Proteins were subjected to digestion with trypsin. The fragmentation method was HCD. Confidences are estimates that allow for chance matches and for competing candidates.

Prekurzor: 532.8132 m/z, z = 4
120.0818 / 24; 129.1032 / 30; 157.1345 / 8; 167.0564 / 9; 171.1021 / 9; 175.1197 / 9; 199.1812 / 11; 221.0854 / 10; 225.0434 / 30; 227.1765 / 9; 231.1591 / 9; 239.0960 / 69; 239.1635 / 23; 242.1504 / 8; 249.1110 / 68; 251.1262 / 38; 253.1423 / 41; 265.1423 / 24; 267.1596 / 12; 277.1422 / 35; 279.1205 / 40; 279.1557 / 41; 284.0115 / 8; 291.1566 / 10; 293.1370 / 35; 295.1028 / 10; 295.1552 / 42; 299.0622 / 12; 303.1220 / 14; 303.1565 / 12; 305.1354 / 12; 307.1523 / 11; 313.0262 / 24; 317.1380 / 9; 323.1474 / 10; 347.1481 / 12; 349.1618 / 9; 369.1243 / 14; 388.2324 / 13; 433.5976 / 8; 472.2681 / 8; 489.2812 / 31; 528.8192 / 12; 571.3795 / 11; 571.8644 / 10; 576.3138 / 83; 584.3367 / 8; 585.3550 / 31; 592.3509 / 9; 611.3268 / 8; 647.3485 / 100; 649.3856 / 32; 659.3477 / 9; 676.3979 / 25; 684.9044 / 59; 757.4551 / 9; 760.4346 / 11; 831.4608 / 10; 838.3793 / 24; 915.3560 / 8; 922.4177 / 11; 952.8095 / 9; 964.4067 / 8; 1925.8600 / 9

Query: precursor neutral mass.
With 1.00728 as the proton mass, (m/z − 1.00728) × 4 = 2127.224 Da.

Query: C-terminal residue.
That is arginine (R).

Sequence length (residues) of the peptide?
The peptide is 19 residues long.

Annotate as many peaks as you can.
y6+ 647.3485
y5+ 576.3138
b12++ 684.9044
b11++ 649.3856
b10++ 585.3550
y4+ 489.2812
b2++ 129.1032
b12-NH3++ 676.3979
y3+ 388.2324
b9++ 528.8192
y7+ 760.4346
y8+ 831.4608
y1+ 175.1197
b5+ 659.3477

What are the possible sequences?
1. KKTWDKVAVLQALASTVNR (prob. 99%)

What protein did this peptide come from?
Small ribosomal subunit protein mS39 (PTCD3, Q96EY7), residues 62 to 80.

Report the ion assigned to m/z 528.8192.
m/z 528.8192: b9++, the first 9 residues (KKTWDKVAV), charge 2+.